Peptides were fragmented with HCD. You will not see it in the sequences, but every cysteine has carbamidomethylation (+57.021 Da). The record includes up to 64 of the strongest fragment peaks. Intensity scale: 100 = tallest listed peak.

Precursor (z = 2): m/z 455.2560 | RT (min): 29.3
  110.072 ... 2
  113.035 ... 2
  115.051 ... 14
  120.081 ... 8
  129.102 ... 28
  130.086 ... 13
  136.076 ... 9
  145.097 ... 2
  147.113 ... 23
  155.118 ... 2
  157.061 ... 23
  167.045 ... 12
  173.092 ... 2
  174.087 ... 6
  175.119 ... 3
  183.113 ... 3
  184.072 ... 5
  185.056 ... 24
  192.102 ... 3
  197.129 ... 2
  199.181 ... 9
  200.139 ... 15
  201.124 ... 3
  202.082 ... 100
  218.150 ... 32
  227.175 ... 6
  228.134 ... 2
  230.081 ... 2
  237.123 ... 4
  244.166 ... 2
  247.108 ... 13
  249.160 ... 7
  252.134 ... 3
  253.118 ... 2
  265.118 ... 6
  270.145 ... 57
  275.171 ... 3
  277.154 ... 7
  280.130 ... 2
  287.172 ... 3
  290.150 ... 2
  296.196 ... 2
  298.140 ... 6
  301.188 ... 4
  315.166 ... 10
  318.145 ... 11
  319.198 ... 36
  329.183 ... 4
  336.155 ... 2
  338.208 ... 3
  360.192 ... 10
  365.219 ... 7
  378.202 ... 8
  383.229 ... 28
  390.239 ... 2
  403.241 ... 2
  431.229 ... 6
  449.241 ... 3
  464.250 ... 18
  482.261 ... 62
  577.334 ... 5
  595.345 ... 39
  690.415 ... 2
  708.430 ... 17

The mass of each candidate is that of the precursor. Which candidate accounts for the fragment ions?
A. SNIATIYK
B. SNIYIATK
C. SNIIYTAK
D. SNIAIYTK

Option C.

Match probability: 99%
Assigned peaks: [(129.102, "y1-H2O"), (130.086, "y1-NH3"), (136.076, "Y immonium"), (145.097, "internal TA-CO"), (147.113, "y1"), (173.092, "internal TA"), (174.087, "a2"), (184.072, "b2-H2O"), (185.056, "b2-NH3"), (199.181, "internal II-CO"), (200.139, "y2-H2O"), (201.124, "y2-NH3"), (202.082, "b2"), (218.150, "y2"), (227.175, "internal II"), (228.134, "internal NI"), (237.123, "internal YT-CO"), (247.108, "internal YT-H2O"), (249.160, "internal IY-CO"), (265.118, "internal YT"), (277.154, "internal IY"), (287.172, "a3"), (298.140, "b3-NH3"), (301.188, "y3-H2O"), (315.166, "b3"), (318.145, "internal YTA-H2O"), (319.198, "y3"), (336.155, "internal YTA"), (360.192, "internal IYT-H2O"), (378.202, "internal IYT"), (390.239, "internal IIY"), (449.241, "internal IYTA"), (464.250, "y4-H2O"), (482.261, "y4"), (577.334, "y5-H2O"), (595.345, "y5"), (690.415, "y6-H2O"), (708.430, "y6")]